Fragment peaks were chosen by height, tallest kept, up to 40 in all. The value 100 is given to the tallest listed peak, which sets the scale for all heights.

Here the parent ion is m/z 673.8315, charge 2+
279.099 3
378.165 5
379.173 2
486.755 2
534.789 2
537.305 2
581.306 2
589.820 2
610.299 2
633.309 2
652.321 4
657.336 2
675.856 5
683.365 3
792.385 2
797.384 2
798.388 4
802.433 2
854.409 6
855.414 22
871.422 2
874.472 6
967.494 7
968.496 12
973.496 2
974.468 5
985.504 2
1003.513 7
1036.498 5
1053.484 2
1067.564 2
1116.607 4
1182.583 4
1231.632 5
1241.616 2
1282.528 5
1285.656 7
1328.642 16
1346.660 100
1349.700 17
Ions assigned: {"537.305": "y(4)", "874.472": "y(7)", "1003.513": "y(8)", "1116.607": "y(9)", "1231.632": "y(10)", "1053.484": "b(9)", "657.336": "y(5)-NH3", "985.504": "y(8)-H2O", "1346.660": "prec"}
Sequences that fit: {"DDIESLHDKFK": 0.90}
Formula: C59H91N15O21 | Mass error: -2.2 ppm | Share of listed intensity explained: 45% | Cleavages seen: 6 of 10 | Protein's organism: Mus musculus

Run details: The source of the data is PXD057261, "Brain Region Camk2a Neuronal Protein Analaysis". The origin of the sample is Mus musculus. Recorded for this sample: extract: BONCAT-labelled protein enrichment (DBCO beads). Protease for the digest: trypsin. The measurements were made on timsTOF Pro.